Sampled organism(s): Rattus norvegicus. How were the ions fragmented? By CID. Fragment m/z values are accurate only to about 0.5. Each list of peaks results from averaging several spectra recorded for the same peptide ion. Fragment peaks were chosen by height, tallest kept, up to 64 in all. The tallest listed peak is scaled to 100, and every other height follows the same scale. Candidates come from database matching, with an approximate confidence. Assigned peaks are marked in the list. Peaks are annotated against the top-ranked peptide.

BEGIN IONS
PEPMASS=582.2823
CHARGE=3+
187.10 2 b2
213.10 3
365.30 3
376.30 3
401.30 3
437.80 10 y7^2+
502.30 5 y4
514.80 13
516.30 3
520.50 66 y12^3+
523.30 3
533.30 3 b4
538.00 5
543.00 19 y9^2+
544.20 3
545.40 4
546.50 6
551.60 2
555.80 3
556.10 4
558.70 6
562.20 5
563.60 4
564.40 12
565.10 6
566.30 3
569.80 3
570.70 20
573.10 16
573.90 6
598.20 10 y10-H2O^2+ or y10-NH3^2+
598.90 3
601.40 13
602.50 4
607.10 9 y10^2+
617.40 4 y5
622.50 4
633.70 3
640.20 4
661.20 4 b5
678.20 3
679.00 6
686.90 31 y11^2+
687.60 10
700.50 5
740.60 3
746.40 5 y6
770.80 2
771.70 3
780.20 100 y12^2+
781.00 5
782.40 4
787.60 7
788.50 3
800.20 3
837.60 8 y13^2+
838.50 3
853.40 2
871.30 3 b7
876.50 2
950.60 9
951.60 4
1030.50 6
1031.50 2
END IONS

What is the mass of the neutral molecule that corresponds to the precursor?
Using (m/z − 1.00728) × 3, the mass is 1743.825 Da.

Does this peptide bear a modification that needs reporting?
Yes, record carbamidomethylation on C4.

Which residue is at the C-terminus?
Lysine (K)

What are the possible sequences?
1. ADWC[Carbamidomethyl]QPLKEDLQNK [0.99]

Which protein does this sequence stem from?
Afamin (Afm, P36953), residues 533 to 546.

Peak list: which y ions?
y4, y5, y6, y7, y9, y10, y11, y12 and y13.

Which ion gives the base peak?
The ion y12^2+ gives the peak at m/z 780.20; it corresponds to the last 12 residues (WCQPLKEDLQNK), charge 2+.